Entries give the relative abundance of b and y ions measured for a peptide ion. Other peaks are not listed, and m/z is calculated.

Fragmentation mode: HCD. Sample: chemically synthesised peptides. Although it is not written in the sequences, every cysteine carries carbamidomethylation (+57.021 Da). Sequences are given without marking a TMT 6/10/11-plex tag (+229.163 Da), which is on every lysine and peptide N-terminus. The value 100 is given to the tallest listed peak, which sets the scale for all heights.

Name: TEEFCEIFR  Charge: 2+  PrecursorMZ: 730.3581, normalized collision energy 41
[175.119, 96] = y1,[322.187, 22] = y2,
[331.218, 23] = b1,[435.271, 37] = y3,
[460.260, 37] = b2,[564.314, 10] = y4,
[589.303, 100] = b3,[724.345, 10] = y5,
[736.371, 62] = b4,[871.413, 26] = y6,
[896.402, 41] = b5,[1000.456, 19] = y7,
[1025.445, 48] = b6,[1129.498, 11] = y8,
[1138.529, 5] = b7

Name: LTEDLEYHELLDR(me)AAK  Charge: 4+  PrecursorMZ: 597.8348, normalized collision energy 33
[343.254, 4] = b1,[344.737, 27] = y4++,
[376.276, 8] = y1,[402.250, 3] = y5++,
[432.593, 62] = y9+++,[444.302, 2] = b2,
[447.313, 7] = y2,[458.793, 14] = y6++,
[486.947, 55] = y10+++,[515.335, 42] = y7++,
[518.350, 7] = y3,[529.961, 5] = y11+++,
[567.656, 38] = y12+++,[573.345, 8] = b3,
[579.856, 100] = y8++,[605.998, 3] = y13+++,
[615.814, 14] = b8++,[624.330, 6] = b13+++,
[648.385, 85] = y9++,[680.335, 16] = b9++,
[688.371, 67] = b4,[729.917, 52] = y10++,
[736.877, 6] = b10++,[794.438, 19] = y11++,
[801.456, 24] = b5,[850.933, 9] = b12++,
[908.494, 4] = y13++,[930.498, 52] = b6,
[1093.562, 23] = b7

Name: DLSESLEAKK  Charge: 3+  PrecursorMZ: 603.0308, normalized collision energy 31
[345.197, 44] = b1,[367.270, 10] = y2++,
[376.276, 30] = y1,[402.789, 100] = y3++,
[458.281, 18] = b2,[467.310, 27] = y4++,
[523.852, 9] = y5++,[545.313, 9] = b3,
[567.368, 59] = y6++,[631.890, 24] = y7++,
[674.356, 33] = b4,[675.406, 53] = y8++,
[716.408, 31] = b9++,[731.948, 78] = y9++,
[733.534, 8] = y2,[761.388, 18] = b5,
[804.571, 11] = y3,[874.472, 10] = b6,
[933.613, 11] = y4,[1003.515, 47] = b7

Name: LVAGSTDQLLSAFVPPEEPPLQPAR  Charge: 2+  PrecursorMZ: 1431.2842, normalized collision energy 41
[175.119, 11] = y1,[343.209, 12] = y3,
[343.254, 67] = b1,[442.323, 47] = b2,
[471.267, 3] = y4,[513.360, 27] = b3,
[570.381, 15] = b4,[657.413, 14] = b5,
[681.404, 5] = y6,[758.461, 5] = b6,
[778.457, 100] = y7,[873.488, 42] = b7,
[874.473, 8] = y16++,[907.500, 12] = y8,
[1001.547, 30] = b8,[1114.631, 15] = b9,
[1133.595, 6] = y10,[1227.715, 7] = b10,
[1230.648, 31] = y11,[1314.747, 4] = b11,
[1329.716, 2] = y12,[1385.784, 3] = b12,
[1476.785, 2] = y13,[1547.822, 2] = y14,
[1747.938, 2] = y16